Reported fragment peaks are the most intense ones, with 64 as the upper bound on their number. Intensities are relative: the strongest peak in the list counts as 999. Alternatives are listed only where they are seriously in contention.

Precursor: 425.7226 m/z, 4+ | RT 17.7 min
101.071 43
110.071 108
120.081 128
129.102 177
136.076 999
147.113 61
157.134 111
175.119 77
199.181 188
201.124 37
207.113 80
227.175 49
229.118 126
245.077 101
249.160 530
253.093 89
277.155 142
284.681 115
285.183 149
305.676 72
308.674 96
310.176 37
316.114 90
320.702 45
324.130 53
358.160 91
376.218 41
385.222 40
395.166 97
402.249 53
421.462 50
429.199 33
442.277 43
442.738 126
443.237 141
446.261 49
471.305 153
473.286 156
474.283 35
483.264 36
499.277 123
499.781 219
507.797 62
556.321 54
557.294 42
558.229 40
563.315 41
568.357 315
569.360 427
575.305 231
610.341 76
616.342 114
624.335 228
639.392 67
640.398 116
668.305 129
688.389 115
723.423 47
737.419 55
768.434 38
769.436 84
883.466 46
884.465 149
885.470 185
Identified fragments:
y1 +R: 175.12
y3 +QV: 402.25
y4 +A: 473.29
y5 +H: 610.34
y5++: 305.68
y6 +L: 723.42
y8++ +KY: 507.80
y12+++: 483.26
b2 +DH: 253.09
b3 +A: 324.13
b4 +A: 395.17
b5 +Y: 558.23
y3-NH3: 385.22
y8-NH3++: 499.28
y9-NH3++: 563.32
prec-NH3++++: 421.46
imm Q: 101.07
imm H: 110.07
imm Y: 136.08
Top candidate: DHAAYQKYLHAQVR
Confidence: very high
Other contenders: none close
Elemental formula: C76H114N24O21
Calculated mass: 1698.8590 Da
Cleavages seen: 10 of 13
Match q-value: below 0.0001
Protein's organism: Akkermansia muciniphila
Measured neutral mass: 1698.861 Da
Probable co-eluting peptide: YLIDEAPPAKR [z=3] - b2 277.16, y4 471.31, y5 568.36, y6 639.39, y7 768.43, y8 883.47

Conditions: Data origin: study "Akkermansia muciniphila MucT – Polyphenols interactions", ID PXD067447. Sample organism: Akkermansia muciniphila ATCC BAA-835. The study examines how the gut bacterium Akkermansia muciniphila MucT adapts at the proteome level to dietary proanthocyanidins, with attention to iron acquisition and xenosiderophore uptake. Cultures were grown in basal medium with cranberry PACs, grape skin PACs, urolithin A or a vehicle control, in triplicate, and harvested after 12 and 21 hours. Digestion enzyme: trypsin. How were the spectra acquired? On Orbitrap Exploris 480, using HCD.